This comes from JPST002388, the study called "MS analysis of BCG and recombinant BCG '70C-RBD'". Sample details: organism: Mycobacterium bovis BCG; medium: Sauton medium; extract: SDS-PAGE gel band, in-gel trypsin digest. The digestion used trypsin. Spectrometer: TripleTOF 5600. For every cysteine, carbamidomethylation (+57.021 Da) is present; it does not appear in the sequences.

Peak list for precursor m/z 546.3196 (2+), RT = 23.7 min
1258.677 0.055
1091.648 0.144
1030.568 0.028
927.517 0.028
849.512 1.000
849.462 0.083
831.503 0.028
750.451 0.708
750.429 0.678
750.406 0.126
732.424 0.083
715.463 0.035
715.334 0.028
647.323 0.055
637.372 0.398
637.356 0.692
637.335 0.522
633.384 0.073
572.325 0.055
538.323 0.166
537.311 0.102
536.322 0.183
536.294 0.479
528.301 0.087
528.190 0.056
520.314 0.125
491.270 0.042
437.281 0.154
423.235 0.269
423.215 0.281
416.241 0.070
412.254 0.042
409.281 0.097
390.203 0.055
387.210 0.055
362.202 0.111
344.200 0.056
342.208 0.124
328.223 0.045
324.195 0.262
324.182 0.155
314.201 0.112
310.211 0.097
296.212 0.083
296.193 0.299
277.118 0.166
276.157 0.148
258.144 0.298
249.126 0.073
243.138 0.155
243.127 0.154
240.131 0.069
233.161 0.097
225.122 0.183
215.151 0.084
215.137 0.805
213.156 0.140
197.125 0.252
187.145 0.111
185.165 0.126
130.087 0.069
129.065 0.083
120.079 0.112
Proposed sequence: EIVLTLFEK 99%
Modifications: none
Molecular formula: C52H86N10O15
Calculated monoisotopic mass: 1090.6274 Da
Share of listed intensity explained: 50%
Bond coverage: 5 of 8
Observed mass: 1090.625 Da
Order not shown by the fragments: E1-I2, T5-L6, E8-K9
Matched peaks: 849.512: y7, 215.137: a2, 637.356: y5, 750.429: y6, 258.144: y2-H2O, 423.215: y3, 324.195: b3-H2O, 225.122: b2-H2O, 277.118: internal FE, 538.323: b5-H2O, 243.138: b2, 437.281: b4-H2O, 276.157: y2, 342.208: b3, 120.079: Imm-F, 314.201: a3, 537.311: p-H2O 2+, 732.424: y6-H2O, 249.126: internal FE-CO, 130.087: y1-NH3, 390.203: internal LFE, 328.223: internal LTL, 831.503: y7-H2O, 927.517: b8-H2O